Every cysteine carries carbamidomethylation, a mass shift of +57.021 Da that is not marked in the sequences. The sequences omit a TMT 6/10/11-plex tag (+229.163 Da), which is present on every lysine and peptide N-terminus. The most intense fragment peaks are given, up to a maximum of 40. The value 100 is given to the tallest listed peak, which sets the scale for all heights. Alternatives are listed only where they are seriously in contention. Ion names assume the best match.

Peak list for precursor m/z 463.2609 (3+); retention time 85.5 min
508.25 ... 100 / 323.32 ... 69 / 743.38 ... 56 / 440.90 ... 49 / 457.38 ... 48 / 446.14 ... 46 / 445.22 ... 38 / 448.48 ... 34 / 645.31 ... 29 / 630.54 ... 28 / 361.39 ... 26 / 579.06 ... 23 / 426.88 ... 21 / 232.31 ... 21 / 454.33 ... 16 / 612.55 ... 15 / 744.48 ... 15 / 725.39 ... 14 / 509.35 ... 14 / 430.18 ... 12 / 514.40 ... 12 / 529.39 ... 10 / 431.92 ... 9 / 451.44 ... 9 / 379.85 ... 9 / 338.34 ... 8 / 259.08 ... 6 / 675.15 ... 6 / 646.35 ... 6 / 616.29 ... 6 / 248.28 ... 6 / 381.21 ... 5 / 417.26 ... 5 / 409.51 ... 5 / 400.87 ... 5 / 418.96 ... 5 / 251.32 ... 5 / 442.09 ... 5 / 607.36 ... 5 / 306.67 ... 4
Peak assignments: 232.31 y2, 361.39 y3, 508.25 y4, 645.31 y5, 323.32 y5^2, 379.85 y6^2, 430.18 y7^2, 529.39 b2, 630.54 b3, 743.38 b4, 440.90 b5^2, 514.40 b6^2, 579.06 b7^2, 607.36 b8^2, 612.55 b3-H2O, 431.92 b5-H2O^2, 457.38 prec-H2O^3, 509.35 y4 M+1, 646.35 y5 M+1, 744.48 b4 M+1
Possible identities:
1) WLTLHFEGR	0.99
Modifications: only the fixed ones
Calculated mass: 1386.7611 Da
Intensity explained: 69%
Bond coverage: 7 of 8
From protein: Protein-glutamine gamma-glutamyltransferase 2 (TGM2, P21980)
Position in protein: 40-48
Protein's organism: Homo sapiens
Measured neutral mass: 1386.761 Da
Specificity: one end was not made by the enzyme
Order taken from the database: W1-L2

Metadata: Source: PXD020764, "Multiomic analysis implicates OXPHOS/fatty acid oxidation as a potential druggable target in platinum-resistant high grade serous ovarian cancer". Species sampled: Homo sapiens. Sample details: material: cells; health: high grade serous ovarian cancer; extract: acetyl-lysine peptide enrichment (acetylome); multiplexed conditions: cell line pairs (platinum-sensitive and resistant), carboplatin 8 h, 24 h or vehicle, plus bridge channel. Digested with trypsin. These are CID spectra acquired on Orbitrap Fusion. The fragment scans are low resolution (about ±0.5 m/z).